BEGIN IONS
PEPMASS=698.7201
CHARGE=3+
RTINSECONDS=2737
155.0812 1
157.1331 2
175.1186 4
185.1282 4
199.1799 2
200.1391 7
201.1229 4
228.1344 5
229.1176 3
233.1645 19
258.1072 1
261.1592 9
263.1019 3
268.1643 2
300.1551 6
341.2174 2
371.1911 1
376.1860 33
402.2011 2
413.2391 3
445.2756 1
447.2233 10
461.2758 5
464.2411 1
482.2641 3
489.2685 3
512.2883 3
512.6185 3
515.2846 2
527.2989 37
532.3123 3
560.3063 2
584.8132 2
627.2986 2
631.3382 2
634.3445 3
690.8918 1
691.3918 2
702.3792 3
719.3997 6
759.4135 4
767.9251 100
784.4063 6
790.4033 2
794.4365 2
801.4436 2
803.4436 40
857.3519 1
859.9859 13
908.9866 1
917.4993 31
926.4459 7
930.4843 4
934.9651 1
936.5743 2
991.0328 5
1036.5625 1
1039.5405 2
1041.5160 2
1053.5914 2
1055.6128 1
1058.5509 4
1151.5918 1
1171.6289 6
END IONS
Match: LFDIAPGLVDIRPQANAQR
Conf.: 99%
Modified residues: none; Precursor mass error: +0.1 ppm; Explained intensity: 83%; Bonds covered: 12 of 18; Source protein: RRM domain-containing protein (NEZAVI_LOCUS5949, A0A9P0H5C6); Observed mass: 2093.138 Da; Residues the ladder does not order: I11-R12, P13-Q18
Annotated peaks:
- int(PG), 155.0812
- int(IA-CO), 157.1331
- y1, 175.1186
- int(IA), 185.1282
- int(DI-CO), 201.1229
- int(DI), 229.1176
- a2, 233.1645
- b2, 261.1592
- int(FD), 263.1019
- int(PGL), 268.1643
- int(DIA), 300.1551
- b3, 376.1860
- int(FDIA), 447.2233
- a4, 461.2758
- int(PGLVD), 482.2641
- b4, 489.2685
- y9++, 527.2989
- a5, 532.3123
- b5, 560.3063
- y10++, 584.8132
- y11++, 634.3445
- y12++, 690.8918
- y12++ isotope, 691.3918
- y13++, 719.3997
- y14++, 767.9251
- y7, 784.4063
- y15-H2O++, 794.4365
- y15++, 803.4436
- y16++, 859.9859
- y17-NH3++, 908.9866
- y17++, 917.4993
- y18++, 991.0328
- y9-NH3, 1036.5625
- y9, 1053.5914
- y10-NH3, 1151.5918

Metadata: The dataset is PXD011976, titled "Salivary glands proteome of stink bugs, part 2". The sample was prepared from Nezara viridula. The sample: material: salivary glands; sex and stage: mature female; extract: soluble protein extract, trypsin digest. Enzyme used for proteolysis: trypsin. Instrument = Q Exactive Plus.